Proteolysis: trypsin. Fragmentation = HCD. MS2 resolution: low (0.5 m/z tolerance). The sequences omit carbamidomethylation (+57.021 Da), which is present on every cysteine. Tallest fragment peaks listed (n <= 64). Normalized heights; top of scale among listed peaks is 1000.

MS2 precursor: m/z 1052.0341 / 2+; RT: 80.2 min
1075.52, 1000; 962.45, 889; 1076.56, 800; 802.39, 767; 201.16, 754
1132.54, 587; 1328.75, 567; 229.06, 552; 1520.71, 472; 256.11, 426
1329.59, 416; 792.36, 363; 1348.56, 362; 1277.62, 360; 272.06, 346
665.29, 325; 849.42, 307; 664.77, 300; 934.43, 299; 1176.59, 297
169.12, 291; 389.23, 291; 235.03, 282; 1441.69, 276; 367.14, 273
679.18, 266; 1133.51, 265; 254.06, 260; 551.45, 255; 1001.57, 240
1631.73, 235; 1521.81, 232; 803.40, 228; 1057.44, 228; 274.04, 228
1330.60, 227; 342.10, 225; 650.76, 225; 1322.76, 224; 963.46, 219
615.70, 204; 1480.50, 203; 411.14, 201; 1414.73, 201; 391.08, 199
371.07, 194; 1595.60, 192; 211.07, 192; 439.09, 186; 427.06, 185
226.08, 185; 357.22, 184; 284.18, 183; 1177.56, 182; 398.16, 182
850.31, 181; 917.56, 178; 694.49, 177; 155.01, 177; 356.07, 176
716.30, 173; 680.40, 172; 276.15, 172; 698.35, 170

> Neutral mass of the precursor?
Computed: 2102.054 Da. Method: (m/z − 1.00728) × 2.

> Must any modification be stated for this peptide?
Nope.

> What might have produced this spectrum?
GPEEEHLGILGPVIAAEVGDT, probability 0.99

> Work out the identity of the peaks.
b2 = 155.01, y2 = 235.03, a3 = 256.11, y3-H2O = 274.04, b3 = 284.18, y4 = 391.08, b13^2+ = 665.29, b6 = 679.18, b7 = 792.36, b8 = 849.42, b8 13C = 850.31, a9 = 934.43, b9 = 962.45, b9 13C = 963.46, b10-H2O = 1057.44, b10 = 1075.52, b10 13C = 1076.56, b11 = 1132.54, b11 13C = 1133.51, b13 = 1328.75, b13 13C = 1329.59, b14 = 1441.69

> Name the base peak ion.
m/z 1075.52 is assigned as b10, that is, the first 10 residues (GPEEEHLGIL), charge 1+.

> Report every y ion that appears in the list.
y2 and y4.

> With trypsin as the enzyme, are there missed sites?
No, none.